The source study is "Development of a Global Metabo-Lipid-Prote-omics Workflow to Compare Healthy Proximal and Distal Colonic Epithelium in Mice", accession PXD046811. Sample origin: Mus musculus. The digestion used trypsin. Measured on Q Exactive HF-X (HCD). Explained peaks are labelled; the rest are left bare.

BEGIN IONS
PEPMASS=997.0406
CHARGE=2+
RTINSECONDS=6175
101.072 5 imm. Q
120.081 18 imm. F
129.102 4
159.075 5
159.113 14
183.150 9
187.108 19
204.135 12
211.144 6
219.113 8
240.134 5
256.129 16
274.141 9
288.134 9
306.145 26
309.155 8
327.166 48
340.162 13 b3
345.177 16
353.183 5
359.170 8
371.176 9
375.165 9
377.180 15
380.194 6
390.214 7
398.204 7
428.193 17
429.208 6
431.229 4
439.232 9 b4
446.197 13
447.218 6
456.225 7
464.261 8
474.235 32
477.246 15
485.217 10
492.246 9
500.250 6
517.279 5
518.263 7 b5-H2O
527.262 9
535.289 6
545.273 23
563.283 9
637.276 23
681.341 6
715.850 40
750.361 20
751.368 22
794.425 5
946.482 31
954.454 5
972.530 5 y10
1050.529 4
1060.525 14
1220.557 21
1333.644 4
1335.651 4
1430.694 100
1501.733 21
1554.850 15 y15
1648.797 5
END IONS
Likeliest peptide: NPQVPC[Carbamidomethyl]ILVGPGTGIAPFR (confidence 60%); else other (confidence 40%)
Further peaks fit a co-eluting peptide: SVSAFAPIC[Carbamidomethyl]NPVLC[Carbamidomethyl]SWGK/2 at m/z 996.99, with b2 187.108, y2 204.135, b3 274.141, b4 345.177, y3 390.214, y4 477.246, b5 492.246, b6 563.283, y5 637.276, y6 750.361, y8 946.482, y9 1060.525, y10 1220.557, y11 1333.644, y12 1430.694, y13 1501.733, y14 1648.797